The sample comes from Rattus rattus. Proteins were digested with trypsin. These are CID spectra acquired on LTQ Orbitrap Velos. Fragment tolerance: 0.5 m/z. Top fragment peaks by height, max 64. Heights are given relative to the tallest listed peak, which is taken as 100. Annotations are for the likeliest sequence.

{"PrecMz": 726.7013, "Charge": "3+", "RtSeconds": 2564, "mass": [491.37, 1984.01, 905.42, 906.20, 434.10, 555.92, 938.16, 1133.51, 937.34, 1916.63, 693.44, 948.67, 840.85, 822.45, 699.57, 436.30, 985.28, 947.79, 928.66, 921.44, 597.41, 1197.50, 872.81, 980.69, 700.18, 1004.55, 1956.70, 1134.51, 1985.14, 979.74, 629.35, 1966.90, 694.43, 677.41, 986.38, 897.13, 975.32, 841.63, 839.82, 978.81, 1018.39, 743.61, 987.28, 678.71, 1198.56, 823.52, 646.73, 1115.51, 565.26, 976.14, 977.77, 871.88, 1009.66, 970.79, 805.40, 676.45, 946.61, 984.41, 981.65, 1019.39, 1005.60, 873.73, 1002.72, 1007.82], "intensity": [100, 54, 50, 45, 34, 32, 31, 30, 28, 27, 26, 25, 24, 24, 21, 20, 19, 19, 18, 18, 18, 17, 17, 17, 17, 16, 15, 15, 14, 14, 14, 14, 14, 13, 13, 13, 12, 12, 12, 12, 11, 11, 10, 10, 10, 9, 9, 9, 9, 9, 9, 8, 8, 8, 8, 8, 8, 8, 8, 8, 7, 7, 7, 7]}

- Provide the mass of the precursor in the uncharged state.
  2177.082 Da; that is (m/z − 1.00728) times 3.

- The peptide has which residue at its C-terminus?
  Arginine, i.e. R.

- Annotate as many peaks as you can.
  434.10: b2²⁺ | 436.30: y3 | 491.37: b3²⁺ | 555.92: b4²⁺ | 565.26: y4 | 629.35: b5²⁺ | 676.45: y5-NH3 | 678.71: b6²⁺ | 693.44: y5 | 694.43: y5 13C | 743.61: b7²⁺ | 805.40: y6-NH3 | 822.45: y6 | 823.52: y6 13C | 871.88: b9²⁺ | 872.81: y11²⁺ | 921.44: y7 | 981.65: b3 | 1002.72: b11²⁺ | 1197.50: y9 | 1198.56: y9 13C

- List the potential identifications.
  #1 [iTRAQ8plex]-EK[iTRAQ8plex]DEM[Oxidation]VEQEFNR (prob. 99%)

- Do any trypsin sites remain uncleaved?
  1 missed, following K2.